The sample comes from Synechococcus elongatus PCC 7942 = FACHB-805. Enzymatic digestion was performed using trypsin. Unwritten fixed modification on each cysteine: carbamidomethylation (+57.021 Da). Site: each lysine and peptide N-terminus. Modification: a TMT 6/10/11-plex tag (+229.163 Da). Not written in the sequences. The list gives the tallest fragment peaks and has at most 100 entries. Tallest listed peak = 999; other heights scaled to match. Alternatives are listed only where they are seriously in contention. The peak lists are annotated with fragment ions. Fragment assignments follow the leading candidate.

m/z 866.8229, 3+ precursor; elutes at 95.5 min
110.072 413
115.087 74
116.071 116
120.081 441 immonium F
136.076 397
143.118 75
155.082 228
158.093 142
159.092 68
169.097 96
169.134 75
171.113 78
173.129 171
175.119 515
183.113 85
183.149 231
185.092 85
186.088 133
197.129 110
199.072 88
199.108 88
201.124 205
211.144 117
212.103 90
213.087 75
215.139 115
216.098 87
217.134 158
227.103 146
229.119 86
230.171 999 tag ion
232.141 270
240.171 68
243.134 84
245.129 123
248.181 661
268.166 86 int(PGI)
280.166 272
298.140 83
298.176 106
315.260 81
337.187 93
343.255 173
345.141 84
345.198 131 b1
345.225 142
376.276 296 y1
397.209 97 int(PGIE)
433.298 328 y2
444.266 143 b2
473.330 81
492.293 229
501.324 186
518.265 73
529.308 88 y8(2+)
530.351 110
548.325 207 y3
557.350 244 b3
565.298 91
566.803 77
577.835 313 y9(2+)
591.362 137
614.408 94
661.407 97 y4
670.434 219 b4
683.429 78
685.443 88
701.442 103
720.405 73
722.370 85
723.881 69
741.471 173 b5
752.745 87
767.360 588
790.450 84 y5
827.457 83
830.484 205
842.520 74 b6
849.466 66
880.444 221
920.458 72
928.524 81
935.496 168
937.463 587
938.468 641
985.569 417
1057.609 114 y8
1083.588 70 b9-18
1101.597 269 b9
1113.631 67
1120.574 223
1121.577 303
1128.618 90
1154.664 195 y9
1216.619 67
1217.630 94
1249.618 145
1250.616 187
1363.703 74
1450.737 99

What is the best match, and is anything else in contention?
- DVILATGSDPFVPPGIEIDGK: 0.99
Apparently also in the isolation window: FGMSDLGPLSLEGQSQEVFLGR (3+), giving y1 175.119, y2 232.141, y3 345.225, y4 492.293, b3 565.298, y5 591.362, y6 720.405, b5 767.360, b6 880.444, y8 935.496, b7 937.463, y10 1120.574, y11 1249.618